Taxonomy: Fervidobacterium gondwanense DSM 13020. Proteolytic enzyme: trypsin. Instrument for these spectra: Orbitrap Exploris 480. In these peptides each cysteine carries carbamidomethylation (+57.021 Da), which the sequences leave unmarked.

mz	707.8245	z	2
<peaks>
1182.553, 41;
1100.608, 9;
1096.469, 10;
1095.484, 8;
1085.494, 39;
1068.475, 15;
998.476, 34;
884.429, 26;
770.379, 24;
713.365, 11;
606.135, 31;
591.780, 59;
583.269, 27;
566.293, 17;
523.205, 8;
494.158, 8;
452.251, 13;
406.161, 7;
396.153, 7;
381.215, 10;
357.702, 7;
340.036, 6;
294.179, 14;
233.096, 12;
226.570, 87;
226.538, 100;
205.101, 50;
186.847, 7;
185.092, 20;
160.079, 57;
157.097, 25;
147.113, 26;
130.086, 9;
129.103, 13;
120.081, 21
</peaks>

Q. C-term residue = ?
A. K, lysine.

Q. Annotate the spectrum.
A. y1 147.11, y2 294.18, y3 381.22, y4 452.25, y5 566.29, y6 713.37, y7 770.38, y8 884.43, y9 998.48, y10 1085.49, y11 1182.55, y11^2 591.78, b2 233.10, y1-H2O 129.10, y1-NH3 130.09, y10-NH3 1068.48, y11-NH3^2 583.27, a2 205.10, int PS-CO 157.10, int PS 185.09, imm. F 120.08

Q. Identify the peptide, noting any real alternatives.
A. MTPSNNGFNASFK
Certainty: 0.99

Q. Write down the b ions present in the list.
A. b2.

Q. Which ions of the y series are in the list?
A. y1, y2, y3, y4, y5, y6, y7, y8, y9, y10 and y11.